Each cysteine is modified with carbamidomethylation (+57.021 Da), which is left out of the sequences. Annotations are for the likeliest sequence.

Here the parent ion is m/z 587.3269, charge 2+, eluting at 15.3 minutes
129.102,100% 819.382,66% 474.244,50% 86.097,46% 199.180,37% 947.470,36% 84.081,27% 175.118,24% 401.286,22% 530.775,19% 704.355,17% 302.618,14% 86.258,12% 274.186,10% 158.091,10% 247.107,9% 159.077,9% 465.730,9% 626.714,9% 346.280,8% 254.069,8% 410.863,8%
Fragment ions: [(175.12, "y_1"), (274.19, "y_2"), (704.36, "y_6"), (819.38, "y_7"), (947.47, "y_8"), (474.24, "y_8(2+)"), (158.09, "y_1-NH3"), (465.73, "y_8-NH3(2+)"), (199.18, "a_2"), (84.08, "imm K-NH3"), (86.10, "imm L/I")]
Proposed peptide: LLKDTEAEVR
Chance of being right: 0.99
Other possibilities: n/a
Modifications: none
Formula: C50H88N14O18
Theoretical neutral mass: 1172.6401 Da
Intensity explained: 60%
Source protein: Phosphatase PP2A regulatory subunit A/Splicing factor 3B subunit 1-like HEAT repeat domain-containing protein (ASPBRDRAFT_31397, A0A1L9UFR0)
Position in protein: 292-301
Observed mass: 1172.639 Da
Order not shown by the fragments: T5-E8

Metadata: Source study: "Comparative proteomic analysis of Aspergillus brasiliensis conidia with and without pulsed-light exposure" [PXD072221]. Sample from Aspergillus brasiliensis CBS 101740. Shotgun proteomics compared Aspergillus brasiliensis conidia exposed to a high-fluence pulsed-light treatment (xenon lamp) with untreated conidia, to assess molecular alterations such as oxidative damage. Four biological replicates per condition, label-free. Recorded for this sample: strain: CBS 101740; material: conidia; treatment: untreated control; dose: 0 J/cm2. Digestion was done with trypsin. MS/MS acquired on Q Exactive HF.